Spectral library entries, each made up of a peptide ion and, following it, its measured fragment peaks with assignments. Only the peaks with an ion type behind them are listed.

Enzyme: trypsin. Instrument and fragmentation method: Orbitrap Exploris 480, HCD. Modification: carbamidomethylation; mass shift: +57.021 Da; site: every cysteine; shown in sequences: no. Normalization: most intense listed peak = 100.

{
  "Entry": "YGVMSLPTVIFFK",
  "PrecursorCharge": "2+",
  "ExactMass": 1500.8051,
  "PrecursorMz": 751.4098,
  "m_z": [851.503,221.092,136.076,320.160,1051.614,441.250,298.176,411.262,1182.653,280.165,554.333,294.181,558.330,147.113,129.102,120.081,193.098,181.098,653.404,199.108,705.395,130.087],
  "height": [100,91,61,58,44,43,30,28,28,24,23,21,17,15,15,14,9,9,9,8,7,6],
  "ion": ["y7+","b2+","immonium Y","b3+","y9+","y3+","int SLP","int LPTV","y10+","int SLP-H2O","y4+","y2+","int PTVIF","y1+","y1-H2O+","immonium F","a2+","int PT-H2O","y5+","int PT","int PTVIFF","y1-NH3+"]
}
Match confidence: very high

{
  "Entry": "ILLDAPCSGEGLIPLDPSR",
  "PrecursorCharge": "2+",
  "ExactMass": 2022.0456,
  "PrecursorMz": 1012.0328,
  "m_z": [684.368,359.204,1497.739,227.175,199.181,300.155,413.240,797.453,967.559,749.373,175.119,1240.654,1153.622,1683.811,531.186,258.090,1400.691,229.118,474.231,211.144,183.149,455.288],
  "height": [100,92,62,32,29,20,20,14,14,13,12,12,11,10,10,9,8,8,7,6,6,6],
  "ion": ["y6+","y3+","y14+","b2+","a2+","int LDA","int LLDA","y7+","y9+","y14++","y1+","y12+","y11+","y16+","int PCSGE","int PC","y13+","int LD","y4+","int IP","int IP-CO","b4+"]
}
Match confidence: very high

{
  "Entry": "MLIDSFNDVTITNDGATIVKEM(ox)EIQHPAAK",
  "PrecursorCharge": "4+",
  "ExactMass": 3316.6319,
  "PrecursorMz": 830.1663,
  "m_z": [217.137,386.240,245.132,1035.024,187.144,869.962,1142.089,936.413,984.496,120.081,1297.658,927.475,1003.021,805.932,1169.562,230.077,523.298,1091.570,1118.519,215.139,1396.730,1026.516,1133.582,129.102,698.866,464.176,651.360,1110.091,952.501,473.244,1233.653,837.962,1040.520,377.145],
  "height": [100,59,56,38,26,25,24,21,19,18,17,16,16,14,13,13,13,13,12,12,11,11,11,11,10,10,9,9,9,9,8,8,7,7],
  "ion": ["a2+","y4+","b2+","y19++","int TI-CO","y16++","y21++","b8+","y18++","immonium F","y11+","y17++","y19-CH4SO++","y14++","y10+","int ND","y5+","y20++","b10-H2O+","int TI","y12+","y19-NH3++","y21-NH3++","y1-H2O+","y12++","int DSFN","y6+","y21-CH4SO++","y18-CH4SO++","b4+","y11-CH4SO+","y16-CH4SO++","y9+","int FND"]
}
Match confidence: very high

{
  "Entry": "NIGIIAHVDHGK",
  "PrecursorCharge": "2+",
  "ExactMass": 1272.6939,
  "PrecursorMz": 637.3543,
  "m_z": [200.139,1046.573,228.134,876.468,285.156,763.384,692.346,341.193,523.790,398.240,456.219,204.134,555.288,1028.564,989.554,284.197,580.328,370.244,858.457,745.373,382.196,438.737,514.785,352.163,268.130,933.516,423.200,346.677],
  "height": [100,70,61,44,43,40,24,19,16,14,13,12,10,9,8,6,6,5,5,5,5,5,4,4,4,4,4,4],
  "ion": ["a2+","y10+","b2+","y8+","b3+","y7+","y6+","y3+","y10++","b4+","y4+","y2+","y5+","y10-H2O+","y9+","int IGI","y11++","a4+","y8-H2O+","y7-H2O+","y7++","y8++","y10-H2O++","int HVD","b3-NH3+","b9+","int AHVD","y6++"]
}
Match confidence: very high